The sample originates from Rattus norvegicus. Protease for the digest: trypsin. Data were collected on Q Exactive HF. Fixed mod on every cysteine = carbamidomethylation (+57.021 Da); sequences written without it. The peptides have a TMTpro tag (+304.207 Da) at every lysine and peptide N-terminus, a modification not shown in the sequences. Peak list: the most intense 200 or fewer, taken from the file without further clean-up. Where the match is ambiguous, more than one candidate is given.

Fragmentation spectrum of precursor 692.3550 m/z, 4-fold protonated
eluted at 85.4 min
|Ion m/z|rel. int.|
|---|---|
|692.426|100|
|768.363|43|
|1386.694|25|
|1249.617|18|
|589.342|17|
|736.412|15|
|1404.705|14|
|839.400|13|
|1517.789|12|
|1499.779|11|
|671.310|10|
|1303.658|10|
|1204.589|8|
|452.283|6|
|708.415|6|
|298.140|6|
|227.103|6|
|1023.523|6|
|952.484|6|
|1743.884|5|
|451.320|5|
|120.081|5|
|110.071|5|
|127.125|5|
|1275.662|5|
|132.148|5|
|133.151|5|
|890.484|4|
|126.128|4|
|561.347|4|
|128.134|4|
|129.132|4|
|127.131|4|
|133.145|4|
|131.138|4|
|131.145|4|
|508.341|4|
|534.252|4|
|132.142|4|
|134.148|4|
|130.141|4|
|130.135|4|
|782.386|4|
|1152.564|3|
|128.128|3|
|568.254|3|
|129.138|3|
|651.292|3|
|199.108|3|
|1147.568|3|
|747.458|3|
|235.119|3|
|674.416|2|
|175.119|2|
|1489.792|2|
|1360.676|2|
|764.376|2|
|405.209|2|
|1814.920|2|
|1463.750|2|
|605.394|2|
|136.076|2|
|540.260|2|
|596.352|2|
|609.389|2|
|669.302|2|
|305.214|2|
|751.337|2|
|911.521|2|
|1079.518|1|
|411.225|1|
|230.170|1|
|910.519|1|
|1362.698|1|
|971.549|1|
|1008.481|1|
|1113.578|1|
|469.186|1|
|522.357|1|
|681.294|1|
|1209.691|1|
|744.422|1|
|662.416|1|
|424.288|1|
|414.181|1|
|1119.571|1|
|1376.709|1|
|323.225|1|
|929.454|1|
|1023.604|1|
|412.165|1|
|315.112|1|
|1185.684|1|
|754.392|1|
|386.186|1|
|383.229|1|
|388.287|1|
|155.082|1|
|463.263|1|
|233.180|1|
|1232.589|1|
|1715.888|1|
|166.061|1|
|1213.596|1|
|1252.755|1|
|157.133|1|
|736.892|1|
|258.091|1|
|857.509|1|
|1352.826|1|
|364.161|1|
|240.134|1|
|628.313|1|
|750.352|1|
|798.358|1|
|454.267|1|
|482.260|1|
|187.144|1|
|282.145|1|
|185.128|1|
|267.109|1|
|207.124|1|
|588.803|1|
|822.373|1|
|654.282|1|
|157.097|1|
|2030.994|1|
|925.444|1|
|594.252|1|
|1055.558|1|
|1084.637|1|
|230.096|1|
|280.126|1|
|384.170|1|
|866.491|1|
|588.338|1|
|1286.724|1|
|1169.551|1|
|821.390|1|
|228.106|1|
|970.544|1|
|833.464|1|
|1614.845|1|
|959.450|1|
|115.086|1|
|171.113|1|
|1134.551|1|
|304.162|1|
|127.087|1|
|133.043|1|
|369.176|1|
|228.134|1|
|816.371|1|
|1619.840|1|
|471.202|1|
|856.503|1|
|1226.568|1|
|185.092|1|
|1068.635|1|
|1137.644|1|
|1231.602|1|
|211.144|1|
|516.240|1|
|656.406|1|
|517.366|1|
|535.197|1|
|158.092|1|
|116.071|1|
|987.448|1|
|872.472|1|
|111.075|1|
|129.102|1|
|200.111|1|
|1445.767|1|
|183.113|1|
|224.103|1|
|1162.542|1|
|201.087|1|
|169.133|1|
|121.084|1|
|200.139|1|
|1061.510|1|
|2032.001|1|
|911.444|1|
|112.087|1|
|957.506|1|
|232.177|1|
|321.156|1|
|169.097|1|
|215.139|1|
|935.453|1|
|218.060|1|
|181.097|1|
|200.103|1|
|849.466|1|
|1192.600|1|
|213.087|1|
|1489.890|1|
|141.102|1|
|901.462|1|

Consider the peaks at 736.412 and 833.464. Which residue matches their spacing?
That is a gap of 97.052, so it matches proline (P) (residue mass 97.053).

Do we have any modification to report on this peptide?
No, none to report.

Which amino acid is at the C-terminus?
Residue: arginine (R).

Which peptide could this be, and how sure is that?
FHFPGPCGVTLPEALAPHETER [0.99]

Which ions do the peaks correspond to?
110.071 is imm H, 111.075 is imm H M+1, 112.087 is imm R-17, 120.081 is imm F, 121.084 is imm F M+1, 126.128 is reporter ion, 127.087 is internal PG-28, 127.125 is reporter ion, 127.131 is reporter ion, 128.128 is reporter ion, 128.134 is reporter ion, 129.102 is internal GV-28, 129.132 is reporter ion, 129.138 is reporter ion, 130.135 is reporter ion, 130.141 is reporter ion, 131.138 is reporter ion, 131.145 is reporter ion, 132.142 is reporter ion, 132.148 is reporter ion, 133.043 is imm C(cam), 133.145 is reporter ion, 133.151 is reporter ion, 134.148 is reporter ion, 141.102 is internal AP-28, 155.082 is internal PG, 157.097 is internal GV, 157.133 is internal AL-28, 158.092 is y1-17, 169.097 is internal AP, 175.119 is y1, 185.128 is internal AL, 187.144 is internal TL-28, 199.108 is internal PE-28, 200.111 is internal PE-28 M+1, 201.087 is internal EA, 207.124 is internal PH-28, 211.144 is internal LP, 215.139 is internal TL, 218.060 is internal CG, 227.103 is internal PE, 228.106 is internal PE M+1, 230.096 is internal PC-28, 235.119 is internal PH, 258.091 is internal PC, 267.109 is internal HE, 280.126 is internal PEA-18, 298.140 is internal PEA, 304.162 is y2, 305.214 is tag ion, 315.112 is internal GPC, 364.161 is internal PHE, 405.209 is y3, 411.225 is internal LPEA, 412.165 is internal PGPC, 414.181 is internal PCGV, 424.288 is a1, 452.283 is b1, 469.186 is internal PGPCG, 482.260 is internal PEALA, 516.240 is y4-18, 534.252 is y4, 561.347 is a2, 568.254 is internal PGPCGV, 589.342 is b2, 594.252 is internal PHETE, 628.313 is internal PCGVTL, 654.282 is y5-17, 671.310 is y5, 708.415 is a3, 736.412 is b3, 750.352 is y6-18, 751.337 is y6-17, 768.363 is y6, 821.390 is y7-18, 822.373 is y7-17, 833.464 is b4, 839.400 is y7, 872.472 is b5-18, 890.484 is b5, 935.453 is y8-17, 952.484 is y8, 1023.523 is y9, 1119.571 is a7, 1134.551 is y10-18, 1147.568 is b7, 1152.564 is y10, 1204.589 is b8, 1231.602 is y11-18, 1232.589 is y11-17, 1249.617 is y11, 1275.662 is a9, 1303.658 is b9, 1362.698 is y12, 1376.709 is a10, 1386.694 is b10-18, 1404.705 is b10, 1463.750 is y13, 1489.792 is a11, 1499.779 is b11-18, 1517.789 is b11, 1614.845 is b12, 1619.840 is y15, 1715.888 is a13, 1743.884 is b13, 1814.920 is b14, 2030.994 is y19, 2032.001 is y19 M+1